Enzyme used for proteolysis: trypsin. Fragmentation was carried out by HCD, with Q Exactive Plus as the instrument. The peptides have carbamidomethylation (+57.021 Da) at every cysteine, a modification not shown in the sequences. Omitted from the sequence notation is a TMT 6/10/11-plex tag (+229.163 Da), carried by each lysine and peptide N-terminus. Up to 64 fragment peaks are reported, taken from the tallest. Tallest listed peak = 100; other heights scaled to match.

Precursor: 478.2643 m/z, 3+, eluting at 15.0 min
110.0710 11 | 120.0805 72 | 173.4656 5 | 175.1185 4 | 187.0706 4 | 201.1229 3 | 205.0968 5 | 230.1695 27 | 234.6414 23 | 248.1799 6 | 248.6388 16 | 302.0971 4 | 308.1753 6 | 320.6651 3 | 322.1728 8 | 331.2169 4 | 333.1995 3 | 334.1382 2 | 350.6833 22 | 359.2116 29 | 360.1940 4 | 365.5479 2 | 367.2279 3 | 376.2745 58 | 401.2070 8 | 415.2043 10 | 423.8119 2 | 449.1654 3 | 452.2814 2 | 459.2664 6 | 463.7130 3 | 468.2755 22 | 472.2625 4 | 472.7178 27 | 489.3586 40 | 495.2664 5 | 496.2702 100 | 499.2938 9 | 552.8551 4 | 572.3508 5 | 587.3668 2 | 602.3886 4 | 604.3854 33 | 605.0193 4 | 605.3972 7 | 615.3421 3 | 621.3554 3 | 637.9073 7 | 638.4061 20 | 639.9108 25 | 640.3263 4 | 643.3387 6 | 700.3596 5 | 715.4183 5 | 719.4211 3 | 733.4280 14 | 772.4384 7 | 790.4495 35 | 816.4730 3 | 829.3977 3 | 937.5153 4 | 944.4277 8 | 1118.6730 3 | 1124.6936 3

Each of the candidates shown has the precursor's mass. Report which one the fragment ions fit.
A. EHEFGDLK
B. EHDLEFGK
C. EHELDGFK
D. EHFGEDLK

D fits best. In terms of matched b and y ions, the counts are 11 for A, 5 for B, 5 for C and 17 for D.

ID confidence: 99%
Assignments: 496.2702 is b_2, 120.0805 is imm. F, 376.2745 is y_1, 489.3586 is y_2, 790.4495 is y_5, 604.3854 is y_3, 359.2116 is b_1, 230.1695 is cleaved tag, 472.7178 is b_6 2+, 350.6833 is b_4 2+, 468.2755 is a_2, 248.6388 is b_2 2+, 733.4280 is y_4, 110.0710 is imm. H, 415.2043 is b_5 2+, 322.1728 is b_3 2+, 944.4277 is b_6, 772.4384 is y_5-H2O, 643.3387 is b_3, 205.0968 is internal FG, 700.3596 is b_4, 715.4183 is y_4-H2O, 937.5153 is y_6, 472.2625 is prec-H2O 3+, 331.2169 is a_1, 302.0971 is internal GED, 187.0706 is internal GE, 449.1654 is internal FGED, 829.3977 is b_5, 615.3421 is a_3, 463.7130 is b_6-H2O 2+, 334.1382 is internal FGE